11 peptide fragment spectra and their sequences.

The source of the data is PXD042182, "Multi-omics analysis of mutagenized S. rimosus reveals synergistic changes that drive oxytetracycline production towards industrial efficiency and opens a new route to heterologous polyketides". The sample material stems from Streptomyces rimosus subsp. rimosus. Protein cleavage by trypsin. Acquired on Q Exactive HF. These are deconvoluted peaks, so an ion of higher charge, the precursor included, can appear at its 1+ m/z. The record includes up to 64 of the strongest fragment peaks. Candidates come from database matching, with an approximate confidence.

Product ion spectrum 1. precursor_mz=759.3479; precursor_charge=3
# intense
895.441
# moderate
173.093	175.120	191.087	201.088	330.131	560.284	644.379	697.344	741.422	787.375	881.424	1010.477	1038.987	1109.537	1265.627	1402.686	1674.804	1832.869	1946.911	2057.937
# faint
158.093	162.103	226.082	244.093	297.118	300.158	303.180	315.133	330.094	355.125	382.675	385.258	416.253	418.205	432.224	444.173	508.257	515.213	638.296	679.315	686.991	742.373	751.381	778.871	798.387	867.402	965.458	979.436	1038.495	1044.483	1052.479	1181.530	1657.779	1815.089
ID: AEENASTGNHGVVDPTHQQER
Probability: 0.99
Calculated mass: 2275.0214 Da; Error: +0.2 ppm; Matched intensity: 80%; Neutral mass: 2275.022 Da
Identified fragments: 158.093: y_1-NH3; 173.093: a_2; 175.120: y_1; 201.088: b_2; 226.082: int(EN-H2O); 244.093: int(EN); 315.133: int(ENA); 330.131: b_3; 432.224: y_3; 444.173: b_4; 515.213: b_5; 560.284: y_4; 697.344: y_5; 778.871: y_14-NH3 2+; 787.375: y_14 2+; 798.387: y_6; 881.424: y_16 2+; 895.441: y_7; 965.458: y_18-NH3 2+; 1010.477: y_8; 1038.495: y_19 2+; 1109.537: y_9; 1265.627: y_11; 1402.686: y_12; 1657.779: y_15-NH3; 1674.804: y_15; 1832.869: y_17; 1946.911: y_18; 2057.937: y_19-H2O

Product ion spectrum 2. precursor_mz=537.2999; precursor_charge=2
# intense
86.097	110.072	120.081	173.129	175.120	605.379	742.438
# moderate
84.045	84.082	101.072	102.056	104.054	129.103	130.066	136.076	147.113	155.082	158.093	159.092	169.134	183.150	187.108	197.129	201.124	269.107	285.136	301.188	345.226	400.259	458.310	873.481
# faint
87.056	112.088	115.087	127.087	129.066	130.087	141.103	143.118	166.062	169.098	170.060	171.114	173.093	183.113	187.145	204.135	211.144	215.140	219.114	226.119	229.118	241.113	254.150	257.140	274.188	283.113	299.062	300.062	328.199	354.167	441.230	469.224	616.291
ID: SLMHFLGLR
Probability: 0.99
Calculated mass: 1072.5852 Da; Error: +0.1 ppm; Matched intensity: 74%; Neutral mass: 1072.585 Da
Identified fragments: 86.097: imm L/I; 104.054: imm M; 110.072: imm H; 112.088: imm R-NH3; 120.081: imm F; 143.118: int(LG-CO); 158.093: y_1-NH3; 171.114: int(LG); 173.129: a_2; 175.120: y_1; 183.113: b_2-H2O; 201.124: b_2; 241.113: int(MH-CO); 257.140: int(HF-CO); 269.107: int(MH); 285.136: int(HF); 328.199: y_3-NH3; 345.226: y_3; 441.230: a_4; 458.310: y_4; 469.224: b_4; 605.379: y_5; 616.291: b_5; 742.438: y_6; 873.481: y_7

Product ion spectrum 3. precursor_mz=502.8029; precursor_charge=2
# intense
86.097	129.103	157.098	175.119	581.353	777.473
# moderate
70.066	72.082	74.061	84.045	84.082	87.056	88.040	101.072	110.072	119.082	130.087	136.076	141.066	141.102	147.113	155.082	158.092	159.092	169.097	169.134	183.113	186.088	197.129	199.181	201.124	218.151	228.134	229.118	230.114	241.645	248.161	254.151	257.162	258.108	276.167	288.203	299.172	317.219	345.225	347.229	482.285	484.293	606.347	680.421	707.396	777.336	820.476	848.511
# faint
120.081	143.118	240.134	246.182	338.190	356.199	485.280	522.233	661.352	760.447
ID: GVAPVVHGIR
Probability: 0.99
Calculated mass: 1003.5927 Da; Error: -1.4 ppm; Matched intensity: 64%; Neutral mass: 1003.591 Da
Identified fragments: 70.066: imm P; 72.082: imm V; 86.097: imm L/I; 110.072: imm H; 129.103: a_2; 141.102: int(AP-CO); 157.098: b_2; 158.092: y_1-NH3; 169.097: int(AP); 169.134: int(PV-CO); 175.119: y_1; 197.129: int(PV); 228.134: b_3; 288.203: y_2; 345.225: y_3; 482.285: y_4; 581.353: y_5; 680.421: y_6; 760.447: y_7-NH3; 777.473: y_7; 848.511: y_8

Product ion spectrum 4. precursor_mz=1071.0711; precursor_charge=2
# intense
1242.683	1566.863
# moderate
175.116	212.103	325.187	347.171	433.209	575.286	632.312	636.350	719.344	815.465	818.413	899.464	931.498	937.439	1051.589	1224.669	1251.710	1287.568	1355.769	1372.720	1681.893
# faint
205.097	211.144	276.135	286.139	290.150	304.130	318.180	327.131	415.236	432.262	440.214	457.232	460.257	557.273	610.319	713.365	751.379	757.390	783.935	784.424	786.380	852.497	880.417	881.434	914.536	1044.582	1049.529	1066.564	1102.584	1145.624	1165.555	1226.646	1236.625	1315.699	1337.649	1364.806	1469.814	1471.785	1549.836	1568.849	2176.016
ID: AAFGLDPNLPTLLVSGGSQGAR
Probability: 0.99
Calculated mass: 2140.1277 Da; Error: -0.0 ppm; Matched intensity: 74%; Neutral mass: 2140.128 Da
Identified fragments: 205.097: int(FG); 211.144: int(LP); 212.103: int(PN); 276.135: int(AFG); 286.139: int(GLD); 290.150: b_3; 318.180: int(FGL); 325.187: int(PNL); 327.131: int(DPN); 347.171: b_4; 432.262: a_5; 433.209: int(FGLD); 440.214: int(LDPN); 460.257: b_5; 557.273: b_6-H2O; 575.286: b_6; 632.312: y_7; 719.344: y_8; 783.935: y_16 2+; 786.380: b_8; 818.413: y_9; 899.464: b_9; 931.498: y_10; 1044.582: y_11; 1145.624: y_12; 1224.669: y_13-H2O; 1242.683: y_13; 1355.769: y_14; 1469.814: y_15; 1549.836: b_16-NH3; 1566.863: b_16; 1681.893: y_17

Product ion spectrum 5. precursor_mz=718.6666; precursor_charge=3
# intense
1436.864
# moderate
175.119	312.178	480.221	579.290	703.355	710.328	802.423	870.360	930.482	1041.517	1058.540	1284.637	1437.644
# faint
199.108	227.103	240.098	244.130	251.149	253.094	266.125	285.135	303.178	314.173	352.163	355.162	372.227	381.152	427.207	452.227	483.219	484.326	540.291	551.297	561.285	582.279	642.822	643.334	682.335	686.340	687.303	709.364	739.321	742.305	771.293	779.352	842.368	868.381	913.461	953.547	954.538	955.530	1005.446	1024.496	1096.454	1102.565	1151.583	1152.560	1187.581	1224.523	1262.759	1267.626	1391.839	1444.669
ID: AGHDVVMC(cam)PEQQVYLDHR
Probability: 0.99
Calculated mass: 2152.9782 Da; Error: -0.1 ppm; Matched intensity: 55%; Neutral mass: 2152.978 Da
Identified fragments: 175.119: y_1; 199.108: int(PE-CO); 227.103: int(PE); 253.094: int(HD); 266.125: b_3; 312.178: y_2; 314.173: int(DVV); 352.163: int(HDV); 355.162: int(PEQ); 381.152: b_4; 427.207: y_3; 452.227: a_5; 480.221: b_5; 483.219: int(PEQQ); 540.291: y_4; 551.297: a_6; 561.285: b_6-H2O; 579.290: b_6; 642.822: y_10 2+; 682.335: a_7; 703.355: y_5; 710.328: b_7; 779.352: y_12-H2O 2+; 802.423: y_6; 842.368: a_8; 870.360: b_8; 913.461: y_7-NH3; 930.482: y_7; 1041.517: y_8-NH3; 1058.540: y_8; 1096.454: b_10; 1187.581: y_9; 1224.523: b_11; 1284.637: y_10; 1444.669: y_11

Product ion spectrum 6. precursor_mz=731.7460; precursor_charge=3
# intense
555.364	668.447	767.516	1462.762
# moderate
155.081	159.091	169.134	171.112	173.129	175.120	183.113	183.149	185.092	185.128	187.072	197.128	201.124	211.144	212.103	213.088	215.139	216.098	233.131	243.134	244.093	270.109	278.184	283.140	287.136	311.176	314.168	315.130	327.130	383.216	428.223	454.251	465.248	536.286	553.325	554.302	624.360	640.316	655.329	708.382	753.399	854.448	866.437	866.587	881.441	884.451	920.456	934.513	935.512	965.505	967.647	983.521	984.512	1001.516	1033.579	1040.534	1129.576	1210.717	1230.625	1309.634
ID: GPGASLATASAVGGETVVLPLVAR
Probability: 0.99
Calculated mass: 2192.2165 Da; Error: -0.1 ppm; Matched intensity: 57%; Neutral mass: 2192.216 Da
Identified fragments: 155.081: b_2; 171.112: int(AV); 173.129: int(SL-CO); 175.120: y_1; 183.113: int(SL-H2O); 183.149: int(LP-CO); 185.128: int(LA); 187.072: int(GE); 201.124: int(SL); 211.144: int(LP); 212.103: b_3; 216.098: int(GAS); 244.093: int(GGE); 278.184: y_5 2+; 283.140: b_4; 465.248: b_6-H2O; 536.286: b_7-H2O; 554.302: b_7; 555.364: y_5; 668.447: y_6; 767.516: y_7; 866.437: b_11-H2O; 866.587: y_8; 884.451: b_11; 965.505: b_12-H2O; 967.647: y_9; 983.521: b_12; 1040.534: b_13; 1210.717: y_12; 1309.634: b_16-H2O

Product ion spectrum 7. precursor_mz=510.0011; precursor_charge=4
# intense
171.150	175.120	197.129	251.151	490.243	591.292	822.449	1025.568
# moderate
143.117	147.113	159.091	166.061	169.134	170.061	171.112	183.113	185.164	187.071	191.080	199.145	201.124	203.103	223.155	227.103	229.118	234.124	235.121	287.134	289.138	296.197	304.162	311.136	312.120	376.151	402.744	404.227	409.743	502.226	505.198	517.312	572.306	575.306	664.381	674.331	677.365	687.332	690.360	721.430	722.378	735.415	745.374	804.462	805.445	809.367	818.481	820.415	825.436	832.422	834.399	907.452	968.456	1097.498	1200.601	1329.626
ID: IHTTPGVHPYDEVTWER
Probability: 0.90
Calculated mass: 2035.9752 Da; Error: +0.1 ppm; Matched intensity: 33%; Neutral mass: 2035.975 Da
Identified fragments: 159.091: imm W; 175.120: y_1; 223.155: a_2; 251.151: b_2; 287.134: y_2-NH3; 304.162: y_2; 376.151: int(PYD); 490.243: y_3; 505.198: int(PYDE); 591.292: y_4; 674.331: b_12 2+; 690.360: y_5; 825.436: b_8-H2O; 834.399: y_14-H2O 2+; 1097.498: y_8; 1329.626: b_12-H2O

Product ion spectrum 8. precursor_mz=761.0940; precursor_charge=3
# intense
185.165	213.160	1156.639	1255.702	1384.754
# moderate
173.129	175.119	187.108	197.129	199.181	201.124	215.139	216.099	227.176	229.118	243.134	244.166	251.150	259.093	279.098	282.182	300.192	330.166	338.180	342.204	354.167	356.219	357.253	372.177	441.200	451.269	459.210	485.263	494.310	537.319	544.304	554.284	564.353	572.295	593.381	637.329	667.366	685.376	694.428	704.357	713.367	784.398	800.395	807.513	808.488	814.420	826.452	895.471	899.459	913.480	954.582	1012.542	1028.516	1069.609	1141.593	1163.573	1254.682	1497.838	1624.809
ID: LVSLEELLEVSDFITVHLPK
Probability: 0.99
Calculated mass: 2280.2617 Da; Error: -0.7 ppm; Matched intensity: 71%; Neutral mass: 2280.260 Da
Identified fragments: 173.129: int(SL-CO); 185.165: a_2; 187.108: int(VS); 197.129: int(IT-H2O); 199.181: int(LL-CO); 201.124: int(SL); 213.160: b_2; 215.139: int(IT); 227.176: int(LL); 229.118: int(EV); 243.134: int(LE); 244.166: y_2; 251.150: int(HL); 259.093: int(EE); 282.182: b_3-H2O; 300.192: b_3; 330.166: int(SLE); 342.204: int(LEV); 354.167: int(LEE-H2O); 356.219: int(ELL); 357.253: y_3; 372.177: int(LEE); 451.269: int(ITVH); 459.210: int(SLEE); 485.263: int(LEEL); 494.310: y_4; 593.381: y_5; 694.428: y_6; 807.513: y_7; 954.582: y_8; 1069.609: y_9; 1156.639: y_10; 1255.702: y_11; 1384.754: y_12; 1497.838: y_13

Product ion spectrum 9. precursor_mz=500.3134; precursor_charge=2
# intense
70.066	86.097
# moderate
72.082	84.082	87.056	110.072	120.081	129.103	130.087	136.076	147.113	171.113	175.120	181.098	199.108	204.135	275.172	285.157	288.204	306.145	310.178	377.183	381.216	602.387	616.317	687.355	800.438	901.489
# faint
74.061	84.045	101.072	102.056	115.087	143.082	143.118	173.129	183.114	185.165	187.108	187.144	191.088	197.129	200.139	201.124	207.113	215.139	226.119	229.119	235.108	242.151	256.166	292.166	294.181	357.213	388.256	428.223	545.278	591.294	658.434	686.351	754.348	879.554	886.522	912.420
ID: LGNLTLLAGK
Probability: 0.99
Calculated mass: 998.6124 Da; Error: -0.2 ppm; Matched intensity: 38%; Neutral mass: 998.612 Da
Identified fragments: 74.061: imm T; 84.082: imm K-NH3; 86.097: imm L/I; 87.056: imm N; 129.103: y_1-H2O; 130.087: y_1-NH3; 143.118: a_2; 147.113: y_1; 171.113: b_2; 187.108: y_2-NH3; 204.135: y_2; 242.151: int(LAG); 275.172: y_3; 285.157: b_3; 381.216: b_4-NH3; 388.256: y_4; 602.387: y_6

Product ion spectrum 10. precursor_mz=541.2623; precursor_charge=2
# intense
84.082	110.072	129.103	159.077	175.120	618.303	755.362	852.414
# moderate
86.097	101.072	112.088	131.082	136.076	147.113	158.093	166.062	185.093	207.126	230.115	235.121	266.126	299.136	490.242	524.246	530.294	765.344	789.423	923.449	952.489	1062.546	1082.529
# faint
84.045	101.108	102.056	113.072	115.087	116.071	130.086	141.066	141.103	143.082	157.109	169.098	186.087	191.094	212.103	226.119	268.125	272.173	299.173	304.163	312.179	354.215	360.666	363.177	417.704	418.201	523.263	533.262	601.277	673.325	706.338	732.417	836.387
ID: SAAPHQWER
Probability: 0.99
Calculated mass: 1080.5101 Da; Error: -0.0 ppm; Matched intensity: 63%; Neutral mass: 1080.510 Da
Identified fragments: 84.045: imm E-H2O; 101.072: imm Q; 102.056: imm E; 110.072: imm H; 112.088: imm R-NH3; 115.087: int(AA-CO); 131.082: a_2; 141.066: b_2-H2O; 141.103: int(AP-CO); 143.082: int(AA); 157.109: y_1-H2O; 158.093: y_1-NH3; 159.077: b_2; 169.098: int(AP); 175.120: y_1; 207.126: int(PH-CO); 212.103: b_3-H2O; 230.115: b_3; 235.121: int(PH); 266.126: int(HQ); 304.163: y_2; 363.177: int(PHQ); 417.704: y_6-H2O 2+; 418.201: y_6-NH3 2+; 490.242: y_3; 601.277: y_4-NH3; 618.303: y_4; 755.362: y_5; 852.414: y_6; 923.449: y_7

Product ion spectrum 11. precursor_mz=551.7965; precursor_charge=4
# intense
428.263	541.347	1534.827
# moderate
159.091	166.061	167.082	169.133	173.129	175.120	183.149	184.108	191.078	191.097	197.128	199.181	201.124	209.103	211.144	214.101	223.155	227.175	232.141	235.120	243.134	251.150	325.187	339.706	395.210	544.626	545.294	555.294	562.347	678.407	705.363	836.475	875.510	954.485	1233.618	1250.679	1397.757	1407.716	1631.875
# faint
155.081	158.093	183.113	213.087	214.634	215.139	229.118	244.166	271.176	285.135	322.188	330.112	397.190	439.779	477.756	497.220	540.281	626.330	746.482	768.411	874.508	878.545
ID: QMSLLPHFDLSVGTHLPVGR
Probability: 0.99
Calculated mass: 2203.1572 Da; Error: -0.1 ppm; Matched intensity: 69%; Neutral mass: 2203.157 Da
Identified fragments: 158.093: y_1-NH3; 169.133: int(PV-CO); 173.129: int(SL-CO); 175.120: y_1; 183.113: int(SL-H2O); 183.149: int(LP-CO); 197.128: int(PV); 199.181: int(LL-CO); 201.124: int(SL); 211.144: int(LP); 214.634: y_4 2+; 223.155: int(HL-CO); 227.175: int(LL); 229.118: int(DL); 232.141: y_2; 235.120: int(PH); 251.150: int(HL); 271.176: y_5 2+; 285.135: int(HF); 330.112: b_3-NH3; 339.706: y_6 2+; 395.210: b_7-H2O 2+; 428.263: y_4; 541.347: y_5; 544.626: y_15 3+; 555.294: b_5-H2O; 678.407: y_6; 836.475: y_8; 954.485: b_8; 1250.679: y_12; 1397.757: y_13; 1407.716: b_13-H2O; 1534.827: y_14; 1631.875: y_15